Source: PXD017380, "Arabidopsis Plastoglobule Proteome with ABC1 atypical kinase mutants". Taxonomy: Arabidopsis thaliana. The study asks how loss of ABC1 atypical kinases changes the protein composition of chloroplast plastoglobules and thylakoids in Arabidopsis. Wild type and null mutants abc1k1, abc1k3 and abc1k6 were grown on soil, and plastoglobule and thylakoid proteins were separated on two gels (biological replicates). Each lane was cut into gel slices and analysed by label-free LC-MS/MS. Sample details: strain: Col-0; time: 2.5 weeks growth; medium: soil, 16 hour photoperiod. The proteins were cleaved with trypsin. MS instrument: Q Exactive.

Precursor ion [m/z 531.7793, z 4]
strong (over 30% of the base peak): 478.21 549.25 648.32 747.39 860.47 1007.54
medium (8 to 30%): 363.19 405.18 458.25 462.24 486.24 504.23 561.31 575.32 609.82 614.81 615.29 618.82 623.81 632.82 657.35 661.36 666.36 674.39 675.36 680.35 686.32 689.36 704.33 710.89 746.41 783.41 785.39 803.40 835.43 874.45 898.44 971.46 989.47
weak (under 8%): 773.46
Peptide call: EKM(+15.99)VEAVADKFIVVADDTK
How sure: 0.99
Modifications: oxidation on M3 | Theoretical neutral mass: 2123.0820 Da | Share of listed intensity explained: 77% | Cleavages seen: 13 of 18 | Neutral mass: 2123.088 Da | Residues whose order the peaks leave open: E1-M3, V4-E5, D17-K19
Explained peaks: 363.19 (y3) | 405.18 (b3) | 462.24 (int ADKF) | 478.21 (y4) | 486.24 (b4-H2O) | 549.25 (y5) | 615.29 (b5-H2O) | 623.81 (b11-H2O++) | 632.82 (b11++) | 648.32 (y6) | 661.36 (y12++) | 680.35 (b12-H2O++) | 686.32 (b6-H2O) | 689.36 (b12++) | 704.33 (b6) | 710.89 (y13++) | 746.41 (y14++) | 747.39 (y7) | 785.39 (b7-H2O) | 803.40 (b7) | 860.47 (y8) | 874.45 (b8) | 971.46 (b9-H2O) | 989.47 (b9) | 1007.54 (y9)